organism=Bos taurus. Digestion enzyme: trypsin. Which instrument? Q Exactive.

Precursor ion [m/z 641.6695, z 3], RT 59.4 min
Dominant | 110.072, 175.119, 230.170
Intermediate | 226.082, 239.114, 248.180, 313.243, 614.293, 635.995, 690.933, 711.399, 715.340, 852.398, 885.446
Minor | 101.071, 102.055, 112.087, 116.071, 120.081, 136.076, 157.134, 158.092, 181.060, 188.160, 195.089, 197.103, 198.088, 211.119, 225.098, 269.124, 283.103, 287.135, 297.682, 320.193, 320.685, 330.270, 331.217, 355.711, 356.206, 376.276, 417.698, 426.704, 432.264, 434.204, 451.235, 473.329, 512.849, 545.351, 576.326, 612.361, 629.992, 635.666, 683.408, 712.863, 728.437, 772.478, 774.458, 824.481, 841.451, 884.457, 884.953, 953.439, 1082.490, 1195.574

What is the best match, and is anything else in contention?
- QNGK[TMT6plex]ALETHTYFER (prob. 99%)

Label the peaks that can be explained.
{"110.072": "imm H", "230.170": "cleaved tag", "175.119": "y1", "715.340": "y5", "711.399": "b5-17", "635.995": "precursor-17^3", "239.114": "internal-TH", "614.293": "y4", "852.398": "y6", "226.082": "b2-17", "1082.490": "y8", "953.439": "y7", "635.666": "precursor-18^3", "320.685": "b4-17^2", "101.071": "a1", "158.092": "y1-17", "283.103": "b3-17", "120.081": "imm F", "102.055": "imm E", "136.076": "imm Y", "355.711": "b5-18^2", "417.698": "y6-18^2", "112.087": "imm R-17", "824.481": "b6-17", "426.704": "y6^2", "320.193": "b4-18^2", "356.206": "b5-17^2", "451.235": "y3", "211.119": "internal-TH-28", "225.098": "b2-18", "287.135": "y2-17", "434.204": "y3-17", "1195.574": "y9"}

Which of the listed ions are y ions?
y1, y3, y4, y5, y6, y7, y8 and y9.

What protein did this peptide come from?
Ig-like domain-containing protein (G5E5T5), residues 318 to 331; the same sequence is also encoded elsewhere (other genes: 3).

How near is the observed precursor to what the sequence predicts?
A theoretical m/z of 641.6689 puts the error at +0.9 ppm.

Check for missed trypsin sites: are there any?
1 skipped, after K4.